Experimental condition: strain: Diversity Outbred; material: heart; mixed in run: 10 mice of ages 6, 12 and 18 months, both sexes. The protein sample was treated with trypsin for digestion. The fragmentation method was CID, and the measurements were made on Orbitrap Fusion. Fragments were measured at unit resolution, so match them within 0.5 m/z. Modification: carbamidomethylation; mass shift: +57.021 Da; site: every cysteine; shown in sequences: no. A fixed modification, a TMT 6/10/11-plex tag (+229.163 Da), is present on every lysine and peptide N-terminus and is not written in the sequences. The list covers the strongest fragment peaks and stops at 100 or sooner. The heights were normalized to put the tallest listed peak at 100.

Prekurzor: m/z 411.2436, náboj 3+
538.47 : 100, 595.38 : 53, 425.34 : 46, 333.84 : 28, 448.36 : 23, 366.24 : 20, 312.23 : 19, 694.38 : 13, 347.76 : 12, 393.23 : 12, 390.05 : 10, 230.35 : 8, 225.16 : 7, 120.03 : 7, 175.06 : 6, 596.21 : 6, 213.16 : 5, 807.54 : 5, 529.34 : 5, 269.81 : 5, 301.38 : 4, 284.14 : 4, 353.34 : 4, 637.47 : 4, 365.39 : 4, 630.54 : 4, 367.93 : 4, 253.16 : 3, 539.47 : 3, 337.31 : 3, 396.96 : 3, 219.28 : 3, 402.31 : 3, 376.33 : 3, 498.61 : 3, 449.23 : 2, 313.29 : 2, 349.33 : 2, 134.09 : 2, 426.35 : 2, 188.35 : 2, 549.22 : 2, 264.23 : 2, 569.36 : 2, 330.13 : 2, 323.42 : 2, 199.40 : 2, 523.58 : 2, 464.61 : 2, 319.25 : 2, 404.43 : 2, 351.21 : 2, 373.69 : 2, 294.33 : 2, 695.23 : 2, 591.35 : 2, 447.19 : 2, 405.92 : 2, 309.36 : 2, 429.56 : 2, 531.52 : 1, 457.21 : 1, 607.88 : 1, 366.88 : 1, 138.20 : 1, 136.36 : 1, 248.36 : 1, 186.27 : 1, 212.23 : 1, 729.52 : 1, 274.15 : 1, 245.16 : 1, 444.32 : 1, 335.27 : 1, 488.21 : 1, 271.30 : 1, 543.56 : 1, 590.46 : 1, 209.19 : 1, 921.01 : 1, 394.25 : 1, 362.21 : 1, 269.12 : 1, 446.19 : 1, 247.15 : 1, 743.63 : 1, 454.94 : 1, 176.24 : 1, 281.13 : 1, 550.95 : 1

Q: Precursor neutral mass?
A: The neutral mass is 1230.709 Da, from (m/z − 1.00728) × 3.

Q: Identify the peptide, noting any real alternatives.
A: AM(+15.99)FVLLHR, 0.99

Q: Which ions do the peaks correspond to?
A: 312.23 is y2, 425.34 is y3, 538.47 is y4, 269.81 is y4^2+, 637.47 is y5, 393.23 is y6^2+, 301.38 is b1, 448.36 is b2, 595.38 is b3, 694.38 is b4, 347.76 is b4^2+, 807.54 is b5, 529.34 is b7^2+, 426.35 is y3 isotope, 449.23 is b2 isotope, 539.47 is y4 isotope, 596.21 is b3 isotope, 695.23 is b4 isotope

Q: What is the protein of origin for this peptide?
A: Ryanodine receptor 2 (Ryr2, E9Q401), residues 2082 to 2089.

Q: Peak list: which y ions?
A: y2, y3, y4, y5 and y6.

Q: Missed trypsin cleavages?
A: Count: 0.